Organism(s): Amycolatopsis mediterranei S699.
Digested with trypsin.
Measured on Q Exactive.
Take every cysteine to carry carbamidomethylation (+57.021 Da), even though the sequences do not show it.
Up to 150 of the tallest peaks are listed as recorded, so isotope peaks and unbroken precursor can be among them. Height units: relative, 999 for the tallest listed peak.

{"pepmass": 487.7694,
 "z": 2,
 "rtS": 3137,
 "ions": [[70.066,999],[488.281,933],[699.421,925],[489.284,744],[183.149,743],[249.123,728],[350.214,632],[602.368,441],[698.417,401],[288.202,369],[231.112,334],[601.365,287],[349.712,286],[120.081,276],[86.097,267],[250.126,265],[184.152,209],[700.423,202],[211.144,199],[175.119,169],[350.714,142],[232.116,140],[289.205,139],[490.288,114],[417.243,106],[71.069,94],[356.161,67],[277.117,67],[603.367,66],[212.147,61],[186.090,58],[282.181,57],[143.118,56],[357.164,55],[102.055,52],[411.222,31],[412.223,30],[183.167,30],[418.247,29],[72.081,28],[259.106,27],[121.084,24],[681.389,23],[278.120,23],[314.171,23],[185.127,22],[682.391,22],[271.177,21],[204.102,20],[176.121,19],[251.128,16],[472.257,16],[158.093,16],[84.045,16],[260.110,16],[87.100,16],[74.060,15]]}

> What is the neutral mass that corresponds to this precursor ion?
Evaluating 2 × (m/z − 1.00728) gives 973.524 Da.

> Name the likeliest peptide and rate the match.
EFPIAELR (0.99)

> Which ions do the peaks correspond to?
70.066 imm. P, 71.069 imm. P+i, 84.045 imm. E-18, 86.097 imm. L/I, 87.100 imm. L/I+i, 102.055 a1, 120.081 imm. F, 121.084 imm. F+i, 158.093 y1-17, 175.119 y1, 176.121 y1+i, 183.149 PI-28 internal, 184.152 PI-28 internal+i, 185.127 IA internal, 211.144 PI internal, 212.147 PI internal+i, 249.123 a2, 250.126 a2+i, 251.128 a2+2i, 259.106 b2-18, 271.177 y2-17, 277.117 b2, 278.120 b2+i, 282.181 PIA internal, 288.202 y2, 289.205 y2+i, 314.171 IAE internal, 349.712 y6(2+), 356.161 b3-18, 411.222 PIAE internal, 417.243 y3, 418.247 y3+i, 601.365 y5, 681.389 y6-17, 698.417 y6

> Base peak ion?
m/z 70.066 corresponds to imm. P, i.e. the immonium ion of proline.

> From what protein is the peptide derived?
Aspartate-semialdehyde dehydrogenase (asd, A0A9R0UE36), residues 28 to 35.

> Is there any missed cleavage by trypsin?
No site was missed.